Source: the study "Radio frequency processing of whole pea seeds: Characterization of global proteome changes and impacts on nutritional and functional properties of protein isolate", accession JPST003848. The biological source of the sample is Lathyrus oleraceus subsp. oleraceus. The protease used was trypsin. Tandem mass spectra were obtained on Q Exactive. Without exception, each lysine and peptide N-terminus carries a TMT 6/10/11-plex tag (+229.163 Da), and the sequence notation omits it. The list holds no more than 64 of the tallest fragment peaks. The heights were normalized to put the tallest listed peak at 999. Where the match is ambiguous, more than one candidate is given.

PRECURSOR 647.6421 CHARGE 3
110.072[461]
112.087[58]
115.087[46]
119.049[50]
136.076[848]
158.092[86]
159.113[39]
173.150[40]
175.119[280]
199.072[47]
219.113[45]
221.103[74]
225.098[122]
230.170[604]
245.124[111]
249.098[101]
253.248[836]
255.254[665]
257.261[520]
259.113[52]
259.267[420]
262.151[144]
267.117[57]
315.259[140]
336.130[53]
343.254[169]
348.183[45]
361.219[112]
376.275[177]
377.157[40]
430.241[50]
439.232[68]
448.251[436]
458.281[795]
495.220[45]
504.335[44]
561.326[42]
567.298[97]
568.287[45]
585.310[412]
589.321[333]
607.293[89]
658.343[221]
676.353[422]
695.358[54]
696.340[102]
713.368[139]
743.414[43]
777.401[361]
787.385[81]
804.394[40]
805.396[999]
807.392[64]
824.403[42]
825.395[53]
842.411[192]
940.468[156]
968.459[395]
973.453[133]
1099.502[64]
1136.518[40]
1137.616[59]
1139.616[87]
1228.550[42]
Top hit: IDMSEYMEQHSVSR (secure, 99%)
PTMs: only the fixed ones | Molecular formula: C78[13C]4H130N21[15N]O28S2 | Error: +3.8 ppm | Matched intensity: 70% | Measured neutral mass: 1939.904 Da | Order not fixed by the main ion series: none
Peak annotations:
110.072  immonium H
112.087  immonium R-NH3
136.076  immonium Y
158.092  y1-NH3
175.119  y1
225.098  internal HS
230.170  cleaved tag
245.124  y2-NH3
262.151  y2
315.259  a1
343.254  b1
348.183  y6-H2O++
361.219  y3
430.241  y4-H2O
448.251  y4
458.281  b2
561.326  a3
567.298  y5-H2O
568.287  y5-NH3
585.310  y5
589.321  b3
658.343  b4-H2O
676.353  b4
695.358  y6-H2O
696.340  y6-NH3
713.368  y6
777.401  a5
787.385  b5-H2O
805.396  b5
824.403  y7-H2O
842.411  y7
940.468  a6
968.459  b6
973.453  y8
1099.502  b7
1136.518  y9
1228.550  b8